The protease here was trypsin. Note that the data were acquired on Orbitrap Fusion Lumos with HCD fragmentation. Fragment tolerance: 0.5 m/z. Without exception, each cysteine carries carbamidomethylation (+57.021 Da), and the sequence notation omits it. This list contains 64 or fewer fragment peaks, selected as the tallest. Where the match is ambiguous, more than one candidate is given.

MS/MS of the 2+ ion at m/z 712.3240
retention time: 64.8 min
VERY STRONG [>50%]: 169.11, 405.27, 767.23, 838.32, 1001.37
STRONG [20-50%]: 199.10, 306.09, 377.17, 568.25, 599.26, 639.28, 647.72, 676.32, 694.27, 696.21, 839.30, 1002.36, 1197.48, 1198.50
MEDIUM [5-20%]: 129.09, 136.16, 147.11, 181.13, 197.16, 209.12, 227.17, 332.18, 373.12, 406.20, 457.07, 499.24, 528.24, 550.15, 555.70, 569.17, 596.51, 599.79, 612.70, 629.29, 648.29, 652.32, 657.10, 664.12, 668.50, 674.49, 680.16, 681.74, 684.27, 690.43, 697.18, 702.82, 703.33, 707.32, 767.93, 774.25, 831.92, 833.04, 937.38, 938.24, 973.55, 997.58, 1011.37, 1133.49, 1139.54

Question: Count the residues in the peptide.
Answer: 13 residues in total.

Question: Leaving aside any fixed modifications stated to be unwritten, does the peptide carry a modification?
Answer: Yes, the peptide is modified: oxidation on M10.

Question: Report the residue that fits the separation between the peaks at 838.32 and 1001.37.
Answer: The two peaks differ by 163.05; this matches tyrosine (Y), residue mass 163.06.

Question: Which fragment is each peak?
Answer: 129.09 is y1-18; 136.16 is immonium Y; 147.11 is y1; 199.10 is a2; 209.12 is b2-18; 227.17 is b2; 306.09 is b3-18; 405.27 is y3 or b4-18; 568.25 is b5-18; 569.17 is b5-18 13C; 599.26 is y11^2; 629.29 is a6; 639.28 is y5 or b6-18; 647.72 is y12^2; 696.21 is y6; 697.18 is y6 13C; 703.33 is precursor-18^2; 767.23 is y7; 838.32 is y8; 839.30 is y8 13C; 1001.37 is y9; 1002.36 is y9 13C; 1197.48 is y11; 1198.50 is y11 13C

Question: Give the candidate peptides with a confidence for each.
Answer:
- EPPVYAAGSM[Oxidation]EEK	firm